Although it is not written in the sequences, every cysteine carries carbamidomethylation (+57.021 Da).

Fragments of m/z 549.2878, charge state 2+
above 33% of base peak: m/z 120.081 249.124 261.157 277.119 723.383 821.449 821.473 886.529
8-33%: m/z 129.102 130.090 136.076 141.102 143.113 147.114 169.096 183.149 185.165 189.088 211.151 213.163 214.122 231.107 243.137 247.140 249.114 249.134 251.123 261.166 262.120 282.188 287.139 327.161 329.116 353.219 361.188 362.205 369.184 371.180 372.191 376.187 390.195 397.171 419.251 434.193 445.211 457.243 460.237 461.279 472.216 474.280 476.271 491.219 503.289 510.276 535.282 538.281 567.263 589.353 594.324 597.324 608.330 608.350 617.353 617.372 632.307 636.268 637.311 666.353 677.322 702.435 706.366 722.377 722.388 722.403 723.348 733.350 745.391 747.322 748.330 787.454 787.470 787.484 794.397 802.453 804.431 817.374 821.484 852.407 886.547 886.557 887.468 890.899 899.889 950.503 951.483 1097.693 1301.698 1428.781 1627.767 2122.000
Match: FEVNFVTNK
Probability: 99%
PTMs: none
Chemical formula: C51H76N12O15
Calculated mass: 1096.5553 Da
Bonds covered: 8 of 8
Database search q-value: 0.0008
Residues whose order the peaks leave open: none
Peak identities: 120.081 F immonium, 129.102 y1-H2O+, 147.114 y1+, 249.124 a2+, 261.157 y2+, 277.119 b2+, 361.188 int. VNF, 362.205 y3+, 376.187 b3+, 461.279 y4+, 472.216 b4-H2O+, 608.350 y5+, 637.311 b5+, 722.388 y6+, 804.431 y7-NH3+, 821.449 y7+, 950.503 y8+

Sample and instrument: Organism: Strongyloides stercoralis. Experimental condition: material: infective third-stage larvae (iL3); time: 3 days agar plate culture; extract: RapiGest SF in TEAB lysate, tryptic digest. Proteins were subjected to digestion with trypsin. Note that the instrument was TripleTOF 5600.